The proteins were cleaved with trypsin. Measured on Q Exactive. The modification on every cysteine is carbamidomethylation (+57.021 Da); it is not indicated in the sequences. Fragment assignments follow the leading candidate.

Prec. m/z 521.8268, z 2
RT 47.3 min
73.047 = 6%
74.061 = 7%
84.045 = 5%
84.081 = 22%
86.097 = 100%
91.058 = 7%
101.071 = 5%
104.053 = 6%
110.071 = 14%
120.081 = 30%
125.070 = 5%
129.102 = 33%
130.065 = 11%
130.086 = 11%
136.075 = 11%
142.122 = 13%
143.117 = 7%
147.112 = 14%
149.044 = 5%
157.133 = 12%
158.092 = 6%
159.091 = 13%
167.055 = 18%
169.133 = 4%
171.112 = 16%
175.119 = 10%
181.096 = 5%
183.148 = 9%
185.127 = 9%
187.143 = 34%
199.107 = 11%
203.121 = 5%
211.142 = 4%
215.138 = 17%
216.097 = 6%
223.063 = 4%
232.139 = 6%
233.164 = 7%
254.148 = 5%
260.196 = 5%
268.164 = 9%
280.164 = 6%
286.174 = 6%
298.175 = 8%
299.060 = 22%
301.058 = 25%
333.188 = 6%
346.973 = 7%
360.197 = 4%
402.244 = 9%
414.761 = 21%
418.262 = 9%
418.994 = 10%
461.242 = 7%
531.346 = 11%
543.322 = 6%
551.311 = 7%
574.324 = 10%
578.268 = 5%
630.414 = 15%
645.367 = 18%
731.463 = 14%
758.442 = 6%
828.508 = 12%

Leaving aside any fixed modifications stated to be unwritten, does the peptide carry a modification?
Nope.

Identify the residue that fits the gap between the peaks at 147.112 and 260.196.
The separation is 113.084, consistent with leucine or isoleucine (L/I) at residue mass 113.084.

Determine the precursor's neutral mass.
1041.639 Da; that is (m/z − 1.00728) times 2.

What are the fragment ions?
| m/z | ion |
|---|---|
| 74.061 | immonium T |
| 84.081 | immonium K-17 |
| 86.097 | immonium L/I |
| 129.102 | y1-18 |
| 130.086 | y1-17 |
| 147.112 | y1 |
| 187.143 | a2 |
| 215.138 | b2 |
| 260.196 | y2 |
| 280.164 | PTV-18 internal |
| 298.175 | PTV internal |
| 414.761 | y8^2+ |
| 418.262 | y4 |
| 531.346 | y5 |
| 630.414 | y6 |
| 731.463 | y7 |
| 828.508 | y8 |

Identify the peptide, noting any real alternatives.
ITPTVLGTIK (99%)
Further peaks fit a co-eluting peptide: ALTIALTGAGR/2 at m/z 522.31, with y1 175.119, b2 185.127, y2 232.139, b3 286.174, y4 360.197, y5 461.242, y6 574.324, y7 645.367, y8 758.442